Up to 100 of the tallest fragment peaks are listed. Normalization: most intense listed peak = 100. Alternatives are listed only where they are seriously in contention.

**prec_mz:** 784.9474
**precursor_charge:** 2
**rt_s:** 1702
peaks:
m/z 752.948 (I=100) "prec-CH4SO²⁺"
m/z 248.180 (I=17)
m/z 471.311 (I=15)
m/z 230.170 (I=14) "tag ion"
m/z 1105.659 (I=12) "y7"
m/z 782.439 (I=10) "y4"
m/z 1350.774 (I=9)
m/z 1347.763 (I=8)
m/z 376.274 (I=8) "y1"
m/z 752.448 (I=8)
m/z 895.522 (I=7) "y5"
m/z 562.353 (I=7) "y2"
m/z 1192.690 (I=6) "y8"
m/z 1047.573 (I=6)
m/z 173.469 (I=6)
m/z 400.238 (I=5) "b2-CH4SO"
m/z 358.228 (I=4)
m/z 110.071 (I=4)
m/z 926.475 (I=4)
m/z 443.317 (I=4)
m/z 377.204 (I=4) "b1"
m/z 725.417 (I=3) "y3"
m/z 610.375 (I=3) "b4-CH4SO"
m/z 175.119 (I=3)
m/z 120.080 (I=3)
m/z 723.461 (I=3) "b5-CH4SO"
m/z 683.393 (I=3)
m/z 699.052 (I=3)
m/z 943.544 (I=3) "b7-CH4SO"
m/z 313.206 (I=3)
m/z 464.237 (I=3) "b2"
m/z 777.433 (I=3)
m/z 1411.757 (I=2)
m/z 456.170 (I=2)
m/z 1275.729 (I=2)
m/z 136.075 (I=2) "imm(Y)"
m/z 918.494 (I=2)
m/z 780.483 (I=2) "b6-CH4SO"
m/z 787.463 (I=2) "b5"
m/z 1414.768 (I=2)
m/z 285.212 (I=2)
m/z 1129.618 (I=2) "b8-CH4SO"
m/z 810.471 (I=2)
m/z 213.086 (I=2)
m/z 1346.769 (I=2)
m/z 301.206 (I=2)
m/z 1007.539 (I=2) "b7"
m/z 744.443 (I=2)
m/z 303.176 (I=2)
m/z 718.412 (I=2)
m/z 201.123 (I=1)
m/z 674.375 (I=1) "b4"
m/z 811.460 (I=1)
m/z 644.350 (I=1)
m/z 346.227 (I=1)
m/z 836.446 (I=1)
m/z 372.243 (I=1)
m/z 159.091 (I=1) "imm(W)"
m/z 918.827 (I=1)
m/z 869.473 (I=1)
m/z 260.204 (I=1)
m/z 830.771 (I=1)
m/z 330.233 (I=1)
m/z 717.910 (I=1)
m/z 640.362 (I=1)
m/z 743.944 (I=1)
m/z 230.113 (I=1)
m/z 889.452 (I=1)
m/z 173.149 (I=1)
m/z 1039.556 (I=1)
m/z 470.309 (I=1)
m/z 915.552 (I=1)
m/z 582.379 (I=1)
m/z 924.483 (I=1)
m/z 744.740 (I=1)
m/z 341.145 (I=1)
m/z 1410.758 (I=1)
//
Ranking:
  (tmt)-M(ox)SPILGYWK(tmt) - almost certain
Elemental formula: C69[13C]8H119N13[15N]2O17S | Monoisotopic mass: 1567.8838 Da | Precursor error: -2.3 ppm | Explained intensity: 56% | Cleavages seen: 7 of 8 | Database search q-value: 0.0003 | From protein: Glutathione S-transferase class-mu 26 kDa isozyme (P08515) | Taxon: Schistosoma japonicum | Order not fixed by the main ion series: P3-I4

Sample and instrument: The biological source of the sample is Thermochaetoides thermophila. Cleavage enzyme: trypsin. Instrument used: Q Exactive Plus. Fragmentation used: HCD.